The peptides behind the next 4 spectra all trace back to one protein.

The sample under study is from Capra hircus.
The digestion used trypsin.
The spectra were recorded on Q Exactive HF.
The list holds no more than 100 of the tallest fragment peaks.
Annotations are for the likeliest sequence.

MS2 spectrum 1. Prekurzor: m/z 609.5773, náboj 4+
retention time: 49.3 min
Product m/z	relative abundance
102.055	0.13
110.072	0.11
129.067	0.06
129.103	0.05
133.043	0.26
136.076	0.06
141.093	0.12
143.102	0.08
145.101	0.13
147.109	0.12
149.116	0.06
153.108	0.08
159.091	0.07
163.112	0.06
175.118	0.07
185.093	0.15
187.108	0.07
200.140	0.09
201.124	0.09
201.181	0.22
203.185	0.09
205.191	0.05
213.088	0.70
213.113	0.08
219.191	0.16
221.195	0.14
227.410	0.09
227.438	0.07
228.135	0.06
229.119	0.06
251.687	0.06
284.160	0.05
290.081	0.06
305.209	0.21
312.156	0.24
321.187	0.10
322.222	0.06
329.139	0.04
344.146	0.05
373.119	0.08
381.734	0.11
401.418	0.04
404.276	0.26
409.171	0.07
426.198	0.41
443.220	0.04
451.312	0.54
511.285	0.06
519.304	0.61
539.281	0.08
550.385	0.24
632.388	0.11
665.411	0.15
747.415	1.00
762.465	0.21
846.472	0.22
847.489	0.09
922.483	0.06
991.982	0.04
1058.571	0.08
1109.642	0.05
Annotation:
102.055 imm. E
133.043 imm. C(cam)
305.209 tag ion
312.156 internal-DVP
344.146 internal-DID
381.734 y4^2
404.276 b1
426.198 internal-PDVN
451.312 y1
519.304 b2
539.281 internal-PDVNI
550.385 y2
632.388 b3
665.411 y3
747.415 b4
762.465 y4
846.472 b5
922.483 y5
1058.571 b7
Putative peptide: [iTRAQ8plex]-VDIDVPDVNIEC[Carbamidomethyl]PDVK[iTRAQ8plex]
Confidence in the match: very strong, 99%
Could also be: -

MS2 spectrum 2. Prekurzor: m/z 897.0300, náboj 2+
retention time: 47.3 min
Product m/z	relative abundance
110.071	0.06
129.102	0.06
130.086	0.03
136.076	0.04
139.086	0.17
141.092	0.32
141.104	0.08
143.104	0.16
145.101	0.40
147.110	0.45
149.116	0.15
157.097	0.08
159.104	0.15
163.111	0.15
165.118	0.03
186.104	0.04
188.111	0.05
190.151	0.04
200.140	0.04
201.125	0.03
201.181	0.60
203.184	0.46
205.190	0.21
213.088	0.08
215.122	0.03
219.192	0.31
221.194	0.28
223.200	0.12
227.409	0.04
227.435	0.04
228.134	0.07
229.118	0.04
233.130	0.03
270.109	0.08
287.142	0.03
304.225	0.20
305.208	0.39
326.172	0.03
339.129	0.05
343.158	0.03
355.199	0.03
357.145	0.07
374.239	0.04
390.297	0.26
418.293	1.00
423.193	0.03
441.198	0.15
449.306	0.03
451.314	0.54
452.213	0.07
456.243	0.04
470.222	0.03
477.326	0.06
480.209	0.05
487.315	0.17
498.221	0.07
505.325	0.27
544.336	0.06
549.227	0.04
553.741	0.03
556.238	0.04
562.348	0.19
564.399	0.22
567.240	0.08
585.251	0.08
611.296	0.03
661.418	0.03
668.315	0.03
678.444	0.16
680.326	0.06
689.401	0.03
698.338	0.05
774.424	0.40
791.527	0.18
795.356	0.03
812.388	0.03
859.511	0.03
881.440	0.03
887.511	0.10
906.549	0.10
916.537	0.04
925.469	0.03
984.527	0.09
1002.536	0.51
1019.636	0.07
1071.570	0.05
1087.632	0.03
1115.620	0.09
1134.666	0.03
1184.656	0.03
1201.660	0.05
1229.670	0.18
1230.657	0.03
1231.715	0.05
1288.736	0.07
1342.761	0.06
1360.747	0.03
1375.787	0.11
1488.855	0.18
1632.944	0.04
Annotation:
200.140 internal-LN-CO
213.088 internal-PD
228.134 internal-LN
229.118 internal-DL
270.109 internal-GPD
326.172 internal-PDL
343.158 internal-DLN
390.297 a1
418.293 b1
441.198 internal-PDLD
451.314 y1
456.243 internal-LDLN
477.326 a2
487.315 b2-H2O
505.325 b2
544.336 b3-H2O
562.348 b3
564.399 y2
661.418 y3-NH3
678.444 y3
774.424 b5
791.527 y4
859.511 a6
887.511 b6
906.549 y5
984.527 b7-H2O
1002.536 b7
1019.636 y6
1087.632 a8
1115.620 b8
1134.666 y7
1201.660 a9
1229.670 b9
1231.715 y8
1288.736 y9
1342.761 b10
1375.787 y10
Putative peptide: [iTRAQ8plex]-ISGPDLDLNLK[iTRAQ8plex]
Confidence in the match: very strong, 99%
Could also be: -

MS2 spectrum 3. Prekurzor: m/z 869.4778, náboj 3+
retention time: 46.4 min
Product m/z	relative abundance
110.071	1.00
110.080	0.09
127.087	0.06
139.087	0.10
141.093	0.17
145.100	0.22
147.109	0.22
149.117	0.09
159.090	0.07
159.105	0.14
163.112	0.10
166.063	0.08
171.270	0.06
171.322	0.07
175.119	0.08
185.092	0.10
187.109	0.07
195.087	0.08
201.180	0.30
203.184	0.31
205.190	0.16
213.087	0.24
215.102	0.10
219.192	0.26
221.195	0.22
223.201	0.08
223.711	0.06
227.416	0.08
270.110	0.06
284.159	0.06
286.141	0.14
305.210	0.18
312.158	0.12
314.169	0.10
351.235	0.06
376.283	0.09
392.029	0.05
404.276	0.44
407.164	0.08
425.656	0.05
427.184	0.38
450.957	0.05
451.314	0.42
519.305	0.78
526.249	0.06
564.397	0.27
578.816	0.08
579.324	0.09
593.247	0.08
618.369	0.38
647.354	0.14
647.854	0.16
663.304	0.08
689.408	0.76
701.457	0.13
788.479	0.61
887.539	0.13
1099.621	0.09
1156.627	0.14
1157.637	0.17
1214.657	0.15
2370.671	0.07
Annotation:
110.071 imm. H
159.090 imm. W
185.092 internal-PD-CO
195.087 internal-HG
213.087 internal-PD
215.102 internal-DV
305.210 tag ion
314.169 internal-VDV
351.235 y3^2
376.283 a1
404.276 b1
407.164 internal-HGPD
451.314 y1
519.305 b2
526.249 internal-PDVDV
564.397 y2
578.816 y7^2
618.369 b3
647.354 y8^2
647.854 y8^2 isotope
663.304 internal-PDVDVH
689.408 b4
701.457 y3
788.479 b5
887.539 y4
1099.621 b8
1156.627 y7
1157.637 y7 isotope
1214.657 b9
Putative peptide: [iTRAQ8plex]-VDVAVPDVDVHGPDWHLK[iTRAQ8plex]
Confidence in the match: very strong, 99%
Could also be: -

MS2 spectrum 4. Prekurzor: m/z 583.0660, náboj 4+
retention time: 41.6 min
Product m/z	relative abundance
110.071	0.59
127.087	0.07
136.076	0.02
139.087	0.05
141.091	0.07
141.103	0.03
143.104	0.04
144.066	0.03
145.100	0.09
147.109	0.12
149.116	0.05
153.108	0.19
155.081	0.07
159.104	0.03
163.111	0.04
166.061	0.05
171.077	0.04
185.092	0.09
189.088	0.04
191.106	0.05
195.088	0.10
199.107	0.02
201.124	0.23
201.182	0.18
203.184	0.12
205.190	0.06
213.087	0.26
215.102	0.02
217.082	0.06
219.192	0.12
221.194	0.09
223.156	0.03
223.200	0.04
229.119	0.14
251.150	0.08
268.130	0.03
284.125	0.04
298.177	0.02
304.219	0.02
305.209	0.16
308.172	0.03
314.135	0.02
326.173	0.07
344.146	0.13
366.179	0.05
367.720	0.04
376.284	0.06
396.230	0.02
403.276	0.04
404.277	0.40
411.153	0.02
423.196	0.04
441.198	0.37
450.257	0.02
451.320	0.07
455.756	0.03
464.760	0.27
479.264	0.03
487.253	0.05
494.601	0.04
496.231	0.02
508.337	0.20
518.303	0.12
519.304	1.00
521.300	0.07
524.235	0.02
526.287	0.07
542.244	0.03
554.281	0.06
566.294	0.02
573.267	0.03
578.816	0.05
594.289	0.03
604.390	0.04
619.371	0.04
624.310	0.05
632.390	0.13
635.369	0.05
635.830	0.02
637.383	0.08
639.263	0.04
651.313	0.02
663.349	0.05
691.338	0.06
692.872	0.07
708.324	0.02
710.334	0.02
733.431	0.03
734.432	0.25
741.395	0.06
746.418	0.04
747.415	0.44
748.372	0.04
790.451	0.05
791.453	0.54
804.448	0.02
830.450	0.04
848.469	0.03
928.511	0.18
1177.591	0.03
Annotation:
110.071 imm. H
127.087 internal-GP-CO
155.081 internal-GP
185.092 internal-PD-CO
189.088 internal-DT-CO
195.088 internal-HG
199.107 internal-TP
201.124 internal-DI-CO
213.087 internal-PD
217.082 internal-DT
223.156 internal-IH-CO
229.119 internal-DI
251.150 internal-IH
284.125 internal-GPE
305.209 tag ion
308.172 internal-IHG
314.135 internal-DTP
344.146 internal-DID
367.720 y4^2
376.284 a1
396.230 y5^2
404.277 b1
423.196 internal-DIHG
441.198 internal-PDID
451.320 y1
455.756 y6-H2O^2
464.760 y6^2
494.601 y11^3
508.337 y2
519.304 b2
521.300 y7^2
554.281 internal-PDIDI
578.816 y8^2
604.390 a3
619.371 y3-H2O
632.390 b3
637.383 y3
691.338 internal-PDIDIH
692.872 y10^2
734.432 y4
741.395 y11^2
747.415 b4
791.453 y5
830.450 b5-H2O
848.469 b5
928.511 y6
Putative peptide: [iTRAQ8plex]-VDIDTPDIDIHGPEGK[iTRAQ8plex]
Confidence in the match: very strong, 99%
Could also be: -

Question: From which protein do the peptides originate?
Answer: AHNAK nucleoprotein (AHNAK, A0A452EQJ4).